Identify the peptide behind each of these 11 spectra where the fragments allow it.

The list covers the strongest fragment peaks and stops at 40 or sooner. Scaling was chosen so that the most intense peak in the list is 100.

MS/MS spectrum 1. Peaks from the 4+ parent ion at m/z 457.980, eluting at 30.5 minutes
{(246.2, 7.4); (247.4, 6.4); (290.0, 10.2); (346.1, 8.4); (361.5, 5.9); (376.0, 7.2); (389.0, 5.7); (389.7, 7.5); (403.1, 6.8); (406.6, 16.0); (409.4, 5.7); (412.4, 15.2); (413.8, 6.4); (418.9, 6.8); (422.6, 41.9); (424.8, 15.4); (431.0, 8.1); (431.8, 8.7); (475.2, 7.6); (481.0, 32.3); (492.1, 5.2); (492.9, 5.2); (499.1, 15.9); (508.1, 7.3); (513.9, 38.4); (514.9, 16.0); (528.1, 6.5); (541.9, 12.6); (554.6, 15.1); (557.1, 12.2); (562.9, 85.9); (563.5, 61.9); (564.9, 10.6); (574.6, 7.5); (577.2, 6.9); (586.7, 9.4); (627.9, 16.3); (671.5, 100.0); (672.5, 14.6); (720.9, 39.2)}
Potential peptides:
1. AAM[Oxidation]VVSEEDH[Carbamidomethyl]LKAEAR	0.45
2. AAM[Oxidation]VVSEED[Carbamidomethyl]HLKAEAR	0.10
3. AAM[Oxidation]VVSEE[Carbamidomethyl]DHLKAEAR	0.10
4. AAM[Oxidation]VVSEEDHLKAE[Carbamidomethyl]AR	0.05
Positional isomers that this scan does not fully resolve.
Fragment annotation, taking the likeliest candidate: 246.2 -> y2, 290.0 -> b3, 389.0 -> b4, 481.0 -> y12 3+, 499.1 -> y8 2+, 513.9 -> y13 3+, 563.5 -> y9 2+, 586.7 -> y15 3+, 627.9 -> y10 2+, 671.5 -> y11 2+, 720.9 -> y12 2+

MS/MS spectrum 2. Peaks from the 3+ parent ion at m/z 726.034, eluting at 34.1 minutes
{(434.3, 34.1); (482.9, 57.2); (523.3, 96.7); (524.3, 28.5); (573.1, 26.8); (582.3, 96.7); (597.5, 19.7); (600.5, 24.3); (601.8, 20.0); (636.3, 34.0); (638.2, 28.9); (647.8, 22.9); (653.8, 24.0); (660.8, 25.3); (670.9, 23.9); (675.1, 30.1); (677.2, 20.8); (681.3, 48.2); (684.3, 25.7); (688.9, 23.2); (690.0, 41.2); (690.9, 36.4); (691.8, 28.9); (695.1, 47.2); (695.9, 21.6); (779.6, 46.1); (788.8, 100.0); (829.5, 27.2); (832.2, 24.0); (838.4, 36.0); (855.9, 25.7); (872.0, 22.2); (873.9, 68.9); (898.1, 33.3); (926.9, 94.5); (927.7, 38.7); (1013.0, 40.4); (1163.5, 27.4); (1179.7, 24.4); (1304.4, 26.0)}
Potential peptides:
1. EATQAVLDK[Carbamidomethyl]PETLSSDASTR	0.20
2. EATQAVLDKPE[Carbamidomethyl]TLSSDASTR	0.15
3. EATQAVLD[Carbamidomethyl]KPETLSSDASTR	0.05
Positional isomers that this scan does not fully resolve.
Fragment annotation, taking the likeliest candidate: 434.3 -> y4, 582.3 -> y11 2+, 636.3 -> y6, 670.9 -> b12 2+, 675.1 -> y12 2+, 788.8 -> y14 2+, 829.5 -> y15-H2O 2+, 838.4 -> y15 2+, 872.0 -> b16 2+, 873.9 -> y16 2+, 1163.5 -> y11

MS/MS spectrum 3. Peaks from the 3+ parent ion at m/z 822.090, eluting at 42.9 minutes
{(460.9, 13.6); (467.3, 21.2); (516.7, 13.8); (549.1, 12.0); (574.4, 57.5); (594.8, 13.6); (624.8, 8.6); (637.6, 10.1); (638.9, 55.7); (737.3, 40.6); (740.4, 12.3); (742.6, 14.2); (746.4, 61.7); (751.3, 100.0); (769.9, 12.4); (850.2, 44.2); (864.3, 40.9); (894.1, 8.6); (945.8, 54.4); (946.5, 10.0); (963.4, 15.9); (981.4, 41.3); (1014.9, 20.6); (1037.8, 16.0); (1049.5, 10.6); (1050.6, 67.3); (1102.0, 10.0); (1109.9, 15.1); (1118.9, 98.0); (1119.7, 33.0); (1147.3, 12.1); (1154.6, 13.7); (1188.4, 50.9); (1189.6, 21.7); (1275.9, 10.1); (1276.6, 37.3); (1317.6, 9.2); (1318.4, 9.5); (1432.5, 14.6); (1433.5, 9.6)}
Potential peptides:
1. [Carbamidomethyl]-VAHALC[Carbamidomethyl]SHVDEPQLLYAIENK	0.65
2. VAH[Carbamidomethyl]ALC[Carbamidomethyl]SHVDEPQLLYAIENK	0.10
Positional isomers that this scan does not fully resolve.
Fragment annotation, taking the likeliest candidate: 467.3 -> b8 2+, 516.7 -> b9 2+, 549.1 -> b5, 574.4 -> b10 2+ or y5, 594.8 -> y10 2+, 638.9 -> b11 2+, 737.3 -> y6, 746.4 -> y19 3+, 751.3 -> b13 2+, 850.2 -> y7, 864.3 -> b15 2+, 945.8 -> b16 2+, 963.4 -> y8, 981.4 -> b17 2+, 1014.9 -> y17 2+, 1037.8 -> b18 2+, 1050.6 -> y18 2+, 1109.9 -> y19-H2O 2+, 1118.9 -> y19 2+, 1147.3 -> b10, 1154.6 -> y20 2+, 1188.4 -> y10, 1189.6 -> y10 M+1, 1276.6 -> b11, 1317.6 -> y11, 1432.5 -> y12, 1433.5 -> y12 M+1

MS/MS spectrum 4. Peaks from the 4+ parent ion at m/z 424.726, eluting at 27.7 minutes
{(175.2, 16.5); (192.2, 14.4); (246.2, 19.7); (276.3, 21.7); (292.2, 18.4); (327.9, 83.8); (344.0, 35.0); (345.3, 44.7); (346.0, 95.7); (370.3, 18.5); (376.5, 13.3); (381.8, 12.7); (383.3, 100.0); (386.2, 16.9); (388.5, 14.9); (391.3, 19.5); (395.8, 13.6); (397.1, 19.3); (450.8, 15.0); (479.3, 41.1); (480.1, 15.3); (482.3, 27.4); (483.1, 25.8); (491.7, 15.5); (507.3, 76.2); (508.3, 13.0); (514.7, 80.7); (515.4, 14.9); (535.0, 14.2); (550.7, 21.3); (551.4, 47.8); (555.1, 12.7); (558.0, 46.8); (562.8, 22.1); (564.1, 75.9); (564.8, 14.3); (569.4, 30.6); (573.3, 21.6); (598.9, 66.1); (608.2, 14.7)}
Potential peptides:
1. [Carbamidomethyl]-RTVHYEGGAVSVHAR	0.55
2. RTVH[Carbamidomethyl]YEGGAVSVHAR	0.15
Positional isomers that this scan does not fully resolve.
Fragment annotation, taking the likeliest candidate: 175.2 -> y1, 192.2 -> y3 2+, 246.2 -> y2, 276.3 -> b4 2+, 370.3 -> y7 2+, 383.3 -> y3, 450.8 -> b7 2+, 479.3 -> b8 2+, 482.3 -> y4, 514.7 -> b9 2+, 551.4 -> b4, 569.4 -> y5, 573.3 -> y11 2+, 608.2 -> b11 2+

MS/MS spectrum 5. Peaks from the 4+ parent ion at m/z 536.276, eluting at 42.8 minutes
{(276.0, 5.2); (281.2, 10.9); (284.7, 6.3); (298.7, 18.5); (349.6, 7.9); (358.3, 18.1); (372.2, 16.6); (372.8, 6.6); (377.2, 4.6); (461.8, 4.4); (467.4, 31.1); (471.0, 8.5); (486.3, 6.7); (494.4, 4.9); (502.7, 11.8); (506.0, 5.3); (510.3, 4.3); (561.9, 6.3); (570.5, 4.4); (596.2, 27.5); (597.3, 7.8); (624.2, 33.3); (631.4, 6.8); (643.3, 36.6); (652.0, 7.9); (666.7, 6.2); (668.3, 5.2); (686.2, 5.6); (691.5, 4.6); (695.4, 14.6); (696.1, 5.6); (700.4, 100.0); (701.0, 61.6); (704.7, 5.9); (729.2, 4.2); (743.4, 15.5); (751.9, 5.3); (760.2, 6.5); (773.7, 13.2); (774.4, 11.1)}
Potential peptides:
1. [Carbamidomethyl]-SKGEHFPYEQEIKFFAK	0.60
2. SKGEH[Carbamidomethyl]FPYEQEIKFFAK	0.10
Positional isomers that this scan does not fully resolve.
Fragment annotation, taking the likeliest candidate: 298.7 -> b5 2+, 372.2 -> b6 2+, 467.4 -> y11 3+, 502.7 -> b8 2+, 506.0 -> y8 2+, 570.5 -> y9 2+, 596.2 -> b5, 597.3 -> b5 M+1, 624.2 -> y15 3+, 652.0 -> y10 2+, 695.4 -> b11 2+, 700.4 -> y11 2+, 743.4 -> b6, 751.9 -> b12 2+, 773.7 -> y12 2+

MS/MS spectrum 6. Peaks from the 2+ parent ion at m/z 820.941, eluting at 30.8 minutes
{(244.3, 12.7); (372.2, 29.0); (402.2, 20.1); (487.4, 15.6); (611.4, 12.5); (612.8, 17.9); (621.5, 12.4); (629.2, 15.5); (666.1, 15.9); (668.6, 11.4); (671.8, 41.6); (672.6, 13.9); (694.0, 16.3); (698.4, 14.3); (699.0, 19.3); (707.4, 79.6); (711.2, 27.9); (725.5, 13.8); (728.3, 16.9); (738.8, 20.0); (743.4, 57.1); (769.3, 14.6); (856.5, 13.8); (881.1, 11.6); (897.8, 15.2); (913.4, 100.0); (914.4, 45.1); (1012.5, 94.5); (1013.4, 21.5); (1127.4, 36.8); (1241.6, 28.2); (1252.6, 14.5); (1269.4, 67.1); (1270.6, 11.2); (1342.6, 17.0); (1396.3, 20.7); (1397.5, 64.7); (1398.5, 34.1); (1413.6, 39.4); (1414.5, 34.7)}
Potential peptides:
1. [Carbamidomethyl]-GIATNDVGIQKDGAPK	0.65
Fragment annotation: 244.3 -> y2, 372.2 -> y4, 487.4 -> y5, 621.5 -> y12 2+, 629.2 -> b6, 671.8 -> y13 2+, 698.4 -> y14-H2O 2+, 707.4 -> y14 2+, 711.2 -> b7-NH3, 728.3 -> b7, 743.4 -> y7, 856.5 -> y8, 913.4 -> y9, 914.4 -> y9 M+1, 1012.5 -> y10, 1013.4 -> y10 M+1, 1127.4 -> y11, 1241.6 -> y12, 1252.6 -> b12-NH3, 1269.4 -> b12, 1270.6 -> b12 M+1, 1342.6 -> y13, 1397.5 -> b14, 1398.5 -> b14 M+1, 1413.6 -> y14, 1414.5 -> y14 M+1

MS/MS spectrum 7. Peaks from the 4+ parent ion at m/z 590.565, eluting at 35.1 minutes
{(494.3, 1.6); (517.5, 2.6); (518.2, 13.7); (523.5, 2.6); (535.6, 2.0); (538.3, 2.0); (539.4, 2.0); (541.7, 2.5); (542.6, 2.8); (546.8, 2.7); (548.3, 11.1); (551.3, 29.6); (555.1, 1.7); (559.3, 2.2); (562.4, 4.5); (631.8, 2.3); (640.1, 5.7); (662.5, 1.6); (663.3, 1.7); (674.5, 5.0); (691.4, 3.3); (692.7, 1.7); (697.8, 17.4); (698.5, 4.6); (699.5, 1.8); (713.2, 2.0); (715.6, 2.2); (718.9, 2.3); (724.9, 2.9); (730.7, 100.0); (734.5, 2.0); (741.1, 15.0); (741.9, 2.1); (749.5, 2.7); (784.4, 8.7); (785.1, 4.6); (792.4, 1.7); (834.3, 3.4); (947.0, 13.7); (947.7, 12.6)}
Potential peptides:
1. [Carbamidomethyl]-LPAKPEVSSDEDVQYRVITR	0.60
Fragment annotation: 518.2 -> y8 2+, 697.8 -> y11 2+, 730.7 -> y19 3+, 741.1 -> y12 2+, 784.4 -> y13 2+, 947.0 -> y16 2+

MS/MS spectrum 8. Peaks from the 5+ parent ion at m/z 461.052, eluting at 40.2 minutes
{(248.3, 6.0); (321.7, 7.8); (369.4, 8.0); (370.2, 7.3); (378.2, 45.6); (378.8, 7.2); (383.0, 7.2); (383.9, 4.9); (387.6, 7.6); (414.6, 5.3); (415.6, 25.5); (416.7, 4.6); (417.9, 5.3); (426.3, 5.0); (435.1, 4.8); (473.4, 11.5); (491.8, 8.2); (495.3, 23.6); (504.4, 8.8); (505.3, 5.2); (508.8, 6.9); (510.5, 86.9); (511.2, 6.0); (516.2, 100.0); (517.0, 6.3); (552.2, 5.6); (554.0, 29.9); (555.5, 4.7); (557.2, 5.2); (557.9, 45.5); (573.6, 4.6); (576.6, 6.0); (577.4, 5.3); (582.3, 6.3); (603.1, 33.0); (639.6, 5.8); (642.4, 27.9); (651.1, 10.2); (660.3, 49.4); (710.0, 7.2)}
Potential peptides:
1. RLPQFLQVPSN[Deamidated]HEHIEVTR	0.70
Fragment annotation: 378.2 -> b6 2+ or y6 2+, 491.8 -> b8 2+, 495.3 -> b4, 504.4 -> y4, 516.2 -> y13 3+, 554.0 -> y14 3+, 603.1 -> y15 3+ or y10-H2O 2+, 642.4 -> b5, 660.3 -> y11 2+

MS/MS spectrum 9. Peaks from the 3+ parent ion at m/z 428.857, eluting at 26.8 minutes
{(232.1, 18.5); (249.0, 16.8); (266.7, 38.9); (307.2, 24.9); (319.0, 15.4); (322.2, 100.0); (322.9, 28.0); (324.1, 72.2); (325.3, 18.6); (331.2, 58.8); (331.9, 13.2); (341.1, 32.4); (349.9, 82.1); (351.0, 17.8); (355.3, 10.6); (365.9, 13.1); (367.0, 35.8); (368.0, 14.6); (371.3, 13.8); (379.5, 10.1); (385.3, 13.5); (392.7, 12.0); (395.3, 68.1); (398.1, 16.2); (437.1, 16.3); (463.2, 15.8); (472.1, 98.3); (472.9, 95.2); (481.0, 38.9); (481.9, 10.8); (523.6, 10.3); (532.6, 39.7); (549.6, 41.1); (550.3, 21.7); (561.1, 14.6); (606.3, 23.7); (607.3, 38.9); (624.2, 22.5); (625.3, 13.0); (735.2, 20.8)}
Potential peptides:
1. WHQGN[Deamidated]EHYGR	0.80
2. WHQ[Deamidated]GNEHYGR	0.15
Positional isomers that this scan does not fully resolve.
Fragment annotation, taking the likeliest candidate: 232.1 -> y2, 266.7 -> y4 2+, 324.1 -> b2, 331.2 -> y5 2+, 367.0 -> y9 3+, 395.3 -> y3, 481.0 -> y8 2+, 549.6 -> y9 2+, 624.2 -> b5

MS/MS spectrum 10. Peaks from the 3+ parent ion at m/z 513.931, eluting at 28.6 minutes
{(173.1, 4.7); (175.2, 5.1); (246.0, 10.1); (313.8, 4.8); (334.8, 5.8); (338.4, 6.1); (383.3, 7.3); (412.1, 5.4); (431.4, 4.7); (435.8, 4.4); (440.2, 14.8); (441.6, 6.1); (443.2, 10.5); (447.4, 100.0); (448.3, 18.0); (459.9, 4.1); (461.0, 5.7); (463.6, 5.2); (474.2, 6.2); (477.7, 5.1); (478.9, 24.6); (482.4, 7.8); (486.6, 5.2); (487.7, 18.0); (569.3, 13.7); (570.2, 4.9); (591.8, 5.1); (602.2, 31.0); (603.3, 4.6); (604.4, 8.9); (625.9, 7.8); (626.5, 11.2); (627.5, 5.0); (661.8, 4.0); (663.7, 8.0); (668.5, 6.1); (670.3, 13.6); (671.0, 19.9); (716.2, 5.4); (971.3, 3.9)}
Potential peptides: no peptide assigned

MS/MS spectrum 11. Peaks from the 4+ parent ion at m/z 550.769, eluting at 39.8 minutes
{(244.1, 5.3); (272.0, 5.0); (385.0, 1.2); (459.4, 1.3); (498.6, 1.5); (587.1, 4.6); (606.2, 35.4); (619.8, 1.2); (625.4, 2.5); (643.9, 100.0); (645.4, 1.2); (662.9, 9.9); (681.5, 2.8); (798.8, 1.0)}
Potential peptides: not identified

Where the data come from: The biological material was derived from Mus musculus. Conditions of this sample: material: heart ventricle lysate. The enzyme used for digestion was trypsin. Tandem mass spectra were obtained on LTQ Orbitrap Discovery by means of CID fragmentation. Fragment masses are of low resolution, good to about 0.5 m/z.